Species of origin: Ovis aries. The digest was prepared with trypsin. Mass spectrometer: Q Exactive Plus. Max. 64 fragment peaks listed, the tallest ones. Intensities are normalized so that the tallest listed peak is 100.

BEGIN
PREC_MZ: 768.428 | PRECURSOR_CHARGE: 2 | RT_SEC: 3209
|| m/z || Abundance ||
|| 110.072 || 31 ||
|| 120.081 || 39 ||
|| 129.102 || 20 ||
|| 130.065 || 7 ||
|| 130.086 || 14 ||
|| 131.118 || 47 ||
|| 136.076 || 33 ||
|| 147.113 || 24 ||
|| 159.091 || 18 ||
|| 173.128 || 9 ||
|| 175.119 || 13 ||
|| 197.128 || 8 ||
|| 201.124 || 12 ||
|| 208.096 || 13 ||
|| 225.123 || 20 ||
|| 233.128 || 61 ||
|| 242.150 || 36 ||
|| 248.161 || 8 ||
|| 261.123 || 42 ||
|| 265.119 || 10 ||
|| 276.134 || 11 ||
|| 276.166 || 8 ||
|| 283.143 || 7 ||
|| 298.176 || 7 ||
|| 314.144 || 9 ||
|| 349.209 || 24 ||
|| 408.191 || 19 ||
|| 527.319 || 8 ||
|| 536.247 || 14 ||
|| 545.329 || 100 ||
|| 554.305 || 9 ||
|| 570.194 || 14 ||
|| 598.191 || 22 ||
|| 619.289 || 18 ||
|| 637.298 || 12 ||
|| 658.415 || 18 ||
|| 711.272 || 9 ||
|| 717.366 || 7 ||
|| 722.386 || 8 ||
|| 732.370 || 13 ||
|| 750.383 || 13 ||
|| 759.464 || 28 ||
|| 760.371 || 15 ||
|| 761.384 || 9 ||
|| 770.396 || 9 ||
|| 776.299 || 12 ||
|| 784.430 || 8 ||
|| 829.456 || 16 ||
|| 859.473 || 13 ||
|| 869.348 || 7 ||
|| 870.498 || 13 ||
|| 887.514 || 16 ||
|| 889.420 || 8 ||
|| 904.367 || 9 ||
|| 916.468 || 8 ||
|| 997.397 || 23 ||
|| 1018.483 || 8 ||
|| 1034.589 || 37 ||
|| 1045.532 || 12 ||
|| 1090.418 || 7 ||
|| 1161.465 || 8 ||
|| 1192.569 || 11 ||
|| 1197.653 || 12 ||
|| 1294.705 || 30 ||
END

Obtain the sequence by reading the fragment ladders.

The uncharged mass of the precursor at m/z 768.428 (2+) is 1534.841 Da.

With water plus a proton (19.018) as the starting point, the y ladder from the C-terminus reads:
y1 147.113: +128.095 = K
y2 248.161: +101.048 = T
y3 349.209: +101.048 = T
y5 545.329: +196.120 = a gap consistent with P + V
y6 658.415: +113.086 = L/I
y7 759.464: +101.049 = T
y8 887.514: +128.050 = Q
y9 1034.589: +147.075 = F
y10 1197.653: +163.064 = Y
y11 1294.705: +97.052 = P
Intact peptide (MH+) less the final y ion: 241.14 = a gap consistent with L/I + Q

So far the sequence reads (241.14 Da)PYFQTL(196.120 Da)TTK, with masses in place of the unread parts. L is written for L/I.

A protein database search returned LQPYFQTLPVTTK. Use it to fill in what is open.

LQ accounts for the 241.14 gap (calc. 241.143).
PV accounts for the 196.120 gap (calc. 196.121).
Total: 1534.840 Da calculated, 1534.841 Da from the precursor.

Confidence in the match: 99%
Fragment assignments: y5+ 545.329 | int PY-CO 233.128 | int PY 261.123 | F immonium 120.081 | y9+ 1034.589 | b2+ 242.150 | Y immonium 136.076 | y11+ 1294.705 | y7+ 759.464 | y3+ 349.209 | y1+ 147.113 | y1-H2O+ 129.102 | b2-NH3+ 225.123 | int PYF 408.191 | y6+ 658.415 | y8+ 887.514 | b6-NH3+ 760.371 | y1-NH3+ 130.086 | int PYFQTL 750.383 | y8-NH3+ 870.498 | int PYFQT 637.298 | y10+ 1197.653 | int VT 201.124 | int FQ 276.134 | int VT-CO 173.128 | int PV 197.128 | y5-H2O+ 527.319 | y2+ 248.161 | int PVT 298.176